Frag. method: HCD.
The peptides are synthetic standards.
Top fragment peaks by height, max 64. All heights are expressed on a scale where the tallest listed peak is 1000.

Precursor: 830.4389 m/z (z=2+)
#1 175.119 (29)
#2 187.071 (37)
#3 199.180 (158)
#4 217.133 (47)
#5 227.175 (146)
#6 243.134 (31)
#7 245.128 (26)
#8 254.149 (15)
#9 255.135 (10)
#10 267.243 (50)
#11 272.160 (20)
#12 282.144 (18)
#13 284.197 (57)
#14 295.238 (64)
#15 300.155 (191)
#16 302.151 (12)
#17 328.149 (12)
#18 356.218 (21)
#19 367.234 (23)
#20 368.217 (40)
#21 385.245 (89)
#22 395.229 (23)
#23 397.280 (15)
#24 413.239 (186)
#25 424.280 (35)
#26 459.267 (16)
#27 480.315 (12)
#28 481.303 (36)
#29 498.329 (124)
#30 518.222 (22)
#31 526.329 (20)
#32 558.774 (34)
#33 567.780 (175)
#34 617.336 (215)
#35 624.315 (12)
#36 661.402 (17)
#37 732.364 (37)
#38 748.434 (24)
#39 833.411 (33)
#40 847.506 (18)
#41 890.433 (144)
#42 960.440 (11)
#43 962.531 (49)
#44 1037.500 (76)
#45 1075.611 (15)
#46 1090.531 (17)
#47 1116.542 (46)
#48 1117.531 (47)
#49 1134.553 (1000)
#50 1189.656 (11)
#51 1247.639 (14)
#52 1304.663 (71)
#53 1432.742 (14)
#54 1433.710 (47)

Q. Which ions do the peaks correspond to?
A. 175.12: y1 +R; 459.27: y4 +GNI; 617.34: y6 +GT; 732.36: y7 +D; 833.41: y8 +T; 890.43: y9 +G; 1037.50: y10 +F; 1134.55: y11 +P; 567.78: y11++; 1247.64: y12 +L; 1304.66: y13 +G; 1433.71: y14 +E; 227.18: b2 +LL; 356.22: b3 +E; 413.24: b4 +G; 526.33: b5 +L; 1116.54: y11-H2O; 1117.53: y11-NH3; 558.77: y11-H2O++; 395.23: b4-H2O; 199.18: a2; 385.25: a4; 498.33: a5; 187.07: internal EG; 217.13: internal PF-CO; 243.13: internal LE; 245.13: internal PF; 282.14: internal LEG-H2O; 300.16: internal LEG; 302.15: internal PFG; 518.22: internal PFGTD

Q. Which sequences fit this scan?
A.
* LLEGLPFGTDGTGNIR (confidence 0.99)

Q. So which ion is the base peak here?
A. The m/z 1134.553 peak is y11, meaning the last 11 residues (PFGTDGTGNIR), charge 1+.

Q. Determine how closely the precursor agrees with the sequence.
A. Theoretical m/z 830.4387; mass error +0.3 ppm.